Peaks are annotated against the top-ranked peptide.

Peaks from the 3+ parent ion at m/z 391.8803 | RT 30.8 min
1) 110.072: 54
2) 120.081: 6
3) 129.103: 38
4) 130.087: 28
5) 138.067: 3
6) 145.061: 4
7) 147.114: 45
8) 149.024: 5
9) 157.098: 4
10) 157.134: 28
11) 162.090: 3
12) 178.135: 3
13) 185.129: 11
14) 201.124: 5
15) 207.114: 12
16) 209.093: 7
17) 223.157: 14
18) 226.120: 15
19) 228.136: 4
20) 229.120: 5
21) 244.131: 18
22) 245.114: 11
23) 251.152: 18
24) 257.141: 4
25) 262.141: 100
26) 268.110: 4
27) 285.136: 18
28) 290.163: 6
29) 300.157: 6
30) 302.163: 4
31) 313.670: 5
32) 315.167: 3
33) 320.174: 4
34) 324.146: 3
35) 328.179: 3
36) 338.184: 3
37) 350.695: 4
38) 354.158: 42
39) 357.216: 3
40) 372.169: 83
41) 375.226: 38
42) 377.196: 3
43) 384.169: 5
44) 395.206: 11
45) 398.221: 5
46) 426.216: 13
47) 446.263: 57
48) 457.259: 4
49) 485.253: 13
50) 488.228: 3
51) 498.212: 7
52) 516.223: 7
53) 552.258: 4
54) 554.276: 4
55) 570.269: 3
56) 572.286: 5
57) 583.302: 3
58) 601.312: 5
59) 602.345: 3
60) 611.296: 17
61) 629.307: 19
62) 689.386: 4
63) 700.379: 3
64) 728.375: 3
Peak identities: imm H = 110.072, imm F = 120.081, y1-H2O = 129.103, y1-NH3 = 130.087, int. SG = 145.061, y1 = 147.114, int. GV = 157.098, int. AL-CO = 157.134, int. AL = 185.129, int. IS = 201.124, a2 = 207.114, int. HI-CO = 223.157, int. GVA = 228.136, int. LD = 229.120, y2-H2O = 244.131, y2-NH3 = 245.114, int. HI = 251.152, int. FH-CO = 257.141, y2 = 262.141, int. FH = 285.136, int. ALD = 300.157, int. SGVA = 315.167, int. HIS-H2O = 320.174, int. HIS = 338.184, b3-H2O = 354.158, y3-H2O = 357.216, b3 = 372.169, y3 = 375.226, int. HISG = 395.206, int. FHI = 398.221, y4 = 446.263, a4 = 457.259, b4 = 485.253, b5-H2O = 554.276, b5 = 572.286, a6 = 601.312, b6-H2O = 611.296, b6 = 629.307, y7 = 689.386, a7 = 700.379, b7 = 728.375
Potential peptides:
- SFHISGVALDK, secure
Mods: none
Precursor error: +0.1 ppm
Matched intensity: 87%
Cleavages seen: 8 of 10
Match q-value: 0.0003
Order not fixed by the main ion series: S1-H3

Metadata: The sample analysed here came from Drosophila melanogaster. Recorded for this sample: strain: Schneider 2 (S2) cells; material: cultured cells; medium: Sf-900II serum-free medium. Digestion: trypsin.